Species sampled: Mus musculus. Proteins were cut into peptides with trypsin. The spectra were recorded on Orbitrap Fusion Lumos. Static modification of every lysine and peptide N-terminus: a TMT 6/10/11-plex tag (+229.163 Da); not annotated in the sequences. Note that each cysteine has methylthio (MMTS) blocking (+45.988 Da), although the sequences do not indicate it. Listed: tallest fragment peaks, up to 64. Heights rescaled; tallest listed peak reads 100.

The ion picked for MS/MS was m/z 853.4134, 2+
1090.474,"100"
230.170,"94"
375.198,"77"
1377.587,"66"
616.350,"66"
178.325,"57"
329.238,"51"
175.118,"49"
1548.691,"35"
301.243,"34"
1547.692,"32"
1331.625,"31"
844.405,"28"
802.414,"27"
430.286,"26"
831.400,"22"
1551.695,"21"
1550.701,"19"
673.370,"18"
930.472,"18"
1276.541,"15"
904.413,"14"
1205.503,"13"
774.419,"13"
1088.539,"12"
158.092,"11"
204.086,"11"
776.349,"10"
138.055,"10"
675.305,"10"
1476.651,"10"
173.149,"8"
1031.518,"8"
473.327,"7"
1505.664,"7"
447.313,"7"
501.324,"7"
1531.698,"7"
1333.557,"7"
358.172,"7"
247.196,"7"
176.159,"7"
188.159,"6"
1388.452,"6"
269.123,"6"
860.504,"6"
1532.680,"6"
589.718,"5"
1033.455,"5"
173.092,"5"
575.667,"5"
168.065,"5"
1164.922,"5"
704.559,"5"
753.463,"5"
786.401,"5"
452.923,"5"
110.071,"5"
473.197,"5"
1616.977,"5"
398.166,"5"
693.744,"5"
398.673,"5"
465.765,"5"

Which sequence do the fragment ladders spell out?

The precursor at m/z 853.4134 with charge 2+ has a neutral mass of 1704.812 Da.

For the y series, read from the C-terminus and start from water plus a proton (19.018):
y1 175.118: +156.100 = R
y3 375.198: +200.080 = a gap consistent with A + E
y? 675.305: +300.107 = a gap consistent with H + Y, or N + W
y? 776.349: +101.044 = T
y? 904.413: +128.064 = Q
y? 1033.455: +129.042 = E
y? 1090.474: +57.019 = G
y? 1205.503: +115.029 = D
y? 1276.541: +71.038 = A
y? 1377.587: +101.046 = T
Last y -> MH+ (whole peptide): 328.23 = V with the terminal +229.16

Take a proton (1.007) as the start and read the b series from the N-terminus:
b1 329.238: +328.231 = V with the terminal +229.16
b2 430.286: +101.048 = T
b3 501.324: +71.038 = A
b4 616.350: +115.026 = D
b5 673.370: +57.020 = G
b6 802.414: +129.044 = E
b7 930.472: +128.058 = Q
b8 1031.518: +101.046 = T
b9 1088.539: +57.021 = G
b11 1331.625: +243.086 = a gap consistent with D + Q, or E + N, or G + W
b13 1531.698: +200.073 = a gap consistent with A + E
Beyond the last b ion, up to the whole peptide (MH+, less water): 156.11 = R

Partial sequence: VTADGEQTG[243.086 Da][200.073 Da]R.

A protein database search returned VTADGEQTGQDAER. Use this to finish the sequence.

243.086 Da is QD, whose residues add up to 243.086.
200.073 Da is AE, whose residues add up to 200.080.
Calculated mass 1704.812 Da; observed 1704.812 Da.

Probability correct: 99%
Assignments:
1090.47,y10
230.17,tag ion
375.20,y3
1377.59,y13
616.35,b4
329.24,b1
175.12,y1
301.24,a1
1331.63,b11
844.41,prec-H2O^2+
802.41,b6
430.29,b2
673.37,b5
930.47,b7
1276.54,y12
904.41,y8
1205.50,y11
774.42,a6
1088.54,b9
158.09,y1-NH3
776.35,y7
675.31,y6
1031.52,b8
473.33,a3
501.32,b3
1531.70,b13
358.17,y3-NH3
1033.46,y9
173.09,internal TA
473.20,y4-NH3